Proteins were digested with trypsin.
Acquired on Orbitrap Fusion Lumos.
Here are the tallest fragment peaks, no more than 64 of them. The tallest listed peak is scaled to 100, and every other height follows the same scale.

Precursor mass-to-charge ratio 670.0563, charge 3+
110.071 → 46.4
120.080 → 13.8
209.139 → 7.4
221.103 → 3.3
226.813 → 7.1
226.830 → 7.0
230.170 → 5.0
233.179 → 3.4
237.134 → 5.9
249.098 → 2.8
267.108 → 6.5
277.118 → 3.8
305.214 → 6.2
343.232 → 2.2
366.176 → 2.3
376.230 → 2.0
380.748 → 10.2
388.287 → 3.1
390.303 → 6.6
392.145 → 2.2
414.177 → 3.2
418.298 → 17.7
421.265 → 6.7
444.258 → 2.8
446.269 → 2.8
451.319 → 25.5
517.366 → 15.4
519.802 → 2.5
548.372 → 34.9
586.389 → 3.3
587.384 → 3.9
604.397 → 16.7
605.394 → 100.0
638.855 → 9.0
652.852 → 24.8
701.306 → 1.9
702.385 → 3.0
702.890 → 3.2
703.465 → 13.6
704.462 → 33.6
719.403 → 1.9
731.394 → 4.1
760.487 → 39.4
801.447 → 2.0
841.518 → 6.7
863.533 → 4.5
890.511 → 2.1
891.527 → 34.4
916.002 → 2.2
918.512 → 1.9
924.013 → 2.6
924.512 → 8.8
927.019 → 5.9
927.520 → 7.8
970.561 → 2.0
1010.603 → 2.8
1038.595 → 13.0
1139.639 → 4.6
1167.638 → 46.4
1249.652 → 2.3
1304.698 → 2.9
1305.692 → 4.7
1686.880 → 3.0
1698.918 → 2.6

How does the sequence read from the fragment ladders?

A neutral mass of 2007.147 Da follows from the precursor at m/z 670.0563 with charge 3+.

Beginning at water plus a proton (19.018), read the y ions from the C-terminus:
y1 451.319: +432.301 = K(+304.21)
y2 548.372: +97.053 = P
y3 605.394: +57.022 = G
y4 704.462: +99.068 = V
y5 841.518: +137.056 = H
y6 970.561: +129.043 = E
y(n) 1305.692: +335.131 = residues left unassigned
Step from the final y ion to the whole peptide (MH+): 702.46 = residues left unassigned

b ladder, read from the N-terminal end, beginning with a proton (1.007):
b1 418.298: +417.291 = L/I with the terminal +304.21
b2 517.366: +99.068 = V
b3 604.397: +87.031 = S
b4 703.465: +99.068 = V
b5 760.487: +57.022 = G
b6 891.527: +131.040 = M
b7 1038.595: +147.068 = F
b8 1167.638: +129.043 = E
b9 1304.698: +137.060 = H

The match is the peptide [+304.2071]-IVSVGMFEHVGPK[+304.2071]. Its calculated mass is 2007.147 Da. The mass differences alone cannot distinguish L from I.

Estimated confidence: very high, 99%
Interpreted peaks:
mz,ion
110.07,immonium H
120.08,immonium F
209.14,int HV-CO
237.13,int HV
249.10,int EH-H2O
267.11,int EH
277.12,int FE
305.21,cleaved tag
366.18,int EHV
390.30,a1
414.18,int FEH
418.30,b1
421.27,y5^2
451.32,y1
517.37,b2
548.37,y2
586.39,b3-H2O
587.38,y3-H2O
604.40,b3
605.39,y3
652.85,b9^2
702.39,b10^2
702.89,y10^2
703.47,b4
704.46,y4
760.49,b5
841.52,y5
863.53,a6
891.53,b6
970.56,y6
1010.60,a7
1038.60,b7
1139.64,a8
1167.64,b8
1304.70,b9
1305.69,y9